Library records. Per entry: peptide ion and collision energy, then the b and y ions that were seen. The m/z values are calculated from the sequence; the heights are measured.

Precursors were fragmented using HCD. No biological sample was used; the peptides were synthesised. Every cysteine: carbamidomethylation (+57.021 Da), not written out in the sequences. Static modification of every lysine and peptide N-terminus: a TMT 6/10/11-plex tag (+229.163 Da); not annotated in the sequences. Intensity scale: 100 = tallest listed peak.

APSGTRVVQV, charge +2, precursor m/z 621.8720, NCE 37
118.086: 2 y1
246.145: 9 y2
301.207: 100 b1
345.213: 2 y3
398.260: 2 b2
400.235: 22 b6^2
449.769: 6 b7^2
471.772: 2 y9^2
485.292: 12 b3
499.303: 9 b8^2
542.314: 7 b4
563.333: 14 b9^2
643.361: 5 b5
758.452: 3 y7
845.484: 5 y8
898.531: 1 b7
942.537: 60 y9
997.599: 1 b8

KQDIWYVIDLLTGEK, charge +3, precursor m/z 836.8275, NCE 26
376.276: 17 y1
415.760: 22 b3^2
472.302: 6 b4^2
505.318: 17 y2
562.340: 58 y3
565.342: 17 b5^2
646.874: 31 b6^2
663.387: 75 y4
696.408: 56 b7^2
752.950: 42 b8^2
776.472: 36 y5
810.464: 86 b9^2
830.514: 6 b3
867.006: 100 b10^2
889.556: 14 y6
923.548: 72 b11^2
974.071: 56 b12^2
1002.582: 8 b13^2
1004.583: 22 y7
1067.103: 14 b14^2
1117.667: 17 y8
1216.735: 8 y9
1379.798: 3 y10
1391.809: 3 b7
1678.962: 3 y12

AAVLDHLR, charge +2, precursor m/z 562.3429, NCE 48
175.119: 100 y1
288.203: 18 y2
301.207: 56 b1
372.244: 70 b2
418.745: 9 b6^2
425.262: 94 y3
471.313: 62 b3
584.397: 21 b4
653.373: 4 y5
699.424: 84 b5
823.478: 5 y7

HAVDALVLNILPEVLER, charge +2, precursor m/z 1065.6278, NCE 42
175.119: 95 y1
304.162: 7 y2
367.229: 100 b1
417.246: 12 y3
438.266: 75 b2
516.314: 29 y4
537.335: 28 b3
652.362: 97 b4
723.399: 62 b5
742.409: 36 y6
836.483: 55 b6
855.493: 12 y7
935.551: 29 b7
968.578: 7 y8
1048.635: 8 b8
1082.620: 8 y9
1162.678: 11 b9
1195.704: 11 y10
1294.773: 12 y11
1407.857: 8 y12
1478.894: 25 y13
1593.921: 8 y14

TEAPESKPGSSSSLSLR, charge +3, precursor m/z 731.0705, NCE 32
175.119: 33 y1
460.260: 33 b2
531.298: 33 b3
601.345: 100 b7^2
717.909: 33 y12^2
757.393: 17 b5
830.957: 33 y14^2
852.446: 17 b13^2
866.476: 33 y15^2
930.997: 17 y16^2
952.504: 17 b15^2
990.521: 67 y10
1009.046: 33 b16^2

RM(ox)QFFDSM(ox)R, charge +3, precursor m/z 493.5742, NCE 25
175.119: 17 y1
193.639: 4 b1^2
267.157: 10 b2^2
331.186: 4 b3^2
336.145: 5 y5^2
404.720: 4 b4^2
409.186: 54 y3
478.255: 4 b5^2
524.213: 12 y4
535.768: 100 b6^2
579.284: 9 b7^2
652.802: 20 b8^2
671.282: 16 y5
818.350: 4 y6
946.409: 3 y7

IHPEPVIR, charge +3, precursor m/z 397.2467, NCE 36
175.119: 23 y1
240.660: 7 b2^2
242.666: 7 y4^2
288.203: 9 y2
289.187: 1 b3^2
343.254: 70 b1
353.708: 3 b4^2
387.271: 11 y3
402.234: 1 b5^2
480.313: 68 b2
484.324: 100 y4
613.367: 10 y5
706.409: 1 b4
710.420: 7 y6

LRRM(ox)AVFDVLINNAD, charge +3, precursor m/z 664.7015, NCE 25
134.045: 8 y1
205.082: 24 y2
319.125: 12 y3
343.254: 2 b1
433.168: 12 y4
546.252: 4 y5
617.850: 59 b8^2
667.384: 24 b9^2
723.926: 84 b10^2
758.404: 4 y7
780.468: 100 b11^2
837.490: 96 b12^2
894.511: 73 b13^2
930.030: 4 b14^2

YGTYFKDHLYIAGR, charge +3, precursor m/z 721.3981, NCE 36
175.119: 42 y1
232.140: 9 y2
303.178: 11 y3
393.234: 15 b1
415.238: 3 y7^2
416.262: 9 y4
450.255: 6 b2
551.303: 9 b3
579.325: 17 y5
609.850: 9 b6^2
651.380: 5 y9^2
667.363: 100 b7^2
692.409: 15 y6
714.366: 10 b4
724.914: 6 y10^2
735.893: 28 b8^2
792.435: 11 b9^2
806.446: 7 y11^2
829.468: 76 y7
856.970: 6 y12^2
861.434: 5 b5
873.966: 12 b10^2
885.480: 14 y13^2
944.495: 8 y8
994.538: 12 b13^2

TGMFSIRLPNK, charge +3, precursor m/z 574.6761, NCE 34
294.189: 36 y3^2
331.218: 14 b1
350.731: 9 y4^2
376.276: 24 y1
428.782: 4 y5^2
485.324: 8 y6^2
490.319: 16 y2
511.786: 75 b7^2
519.280: 14 b3
528.840: 5 y7^2
568.328: 18 b8^2
587.371: 100 y3
602.374: 8 y8^2
616.855: 1 b9^2
666.348: 15 b4
667.894: 2 y9^2
673.876: 6 b10^2
696.405: 20 y10^2
700.456: 22 y4
753.380: 19 b5
866.464: 5 b6

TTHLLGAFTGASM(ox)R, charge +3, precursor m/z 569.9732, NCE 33
175.119: 4 y1
285.166: 100 b3^2
319.650: 1 y6^2
331.218: 1 b1
341.708: 80 b4^2
398.250: 18 b5^2
409.186: 2 y3
426.761: 63 b6^2
432.266: 11 b2
462.279: 36 b7^2
480.223: 3 y4
535.813: 3 b8^2
537.245: 15 y5
569.324: 79 b3
586.337: 3 b9^2
638.293: 16 y6
682.409: 11 b4
785.361: 9 y7
795.493: 2 b5
852.514: 1 b6
856.398: 4 y8
913.420: 17 y9
923.551: 2 b7
1026.504: 6 y10

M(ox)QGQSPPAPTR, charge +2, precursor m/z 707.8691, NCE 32
175.119: 33 y1
373.219: 33 y3
377.206: 33 b1
638.362: 100 y6
690.344: 33 b4
725.394: 33 y7
777.376: 67 b5
910.474: 33 y9
1038.533: 50 y10
1042.519: 50 b8

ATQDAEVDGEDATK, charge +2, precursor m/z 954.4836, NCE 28
301.207: 27 b1
376.276: 31 y1
402.255: 17 b2
477.323: 17 y2
530.314: 15 b3
548.361: 96 y3
645.341: 90 b4
663.387: 17 y4
716.378: 14 b5
792.430: 3 y5
804.384: 2 y13^2
845.420: 25 b6
849.452: 100 y6
944.489: 22 b7
964.478: 23 y7
1059.516: 68 b8
1063.547: 13 y8
1116.537: 2 b9
1192.589: 6 y9
1245.580: 7 b10
1263.627: 28 y10
1360.607: 23 b11
1431.644: 2 b12
1506.712: 2 y12
1532.691: 2 b13
1607.760: 3 y13

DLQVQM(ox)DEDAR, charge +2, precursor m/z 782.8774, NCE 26
175.119: 6 y1
246.156: 100 y2
345.197: 17 b1
458.281: 11 b2
490.226: 32 y4
586.340: 14 b3
685.408: 19 b4
813.467: 15 b5
880.346: 11 y7
979.415: 11 y8
1075.529: 30 b7
1107.474: 8 y9
1204.572: 9 b8
1220.558: 21 y10
1319.599: 86 b9
1390.636: 9 b10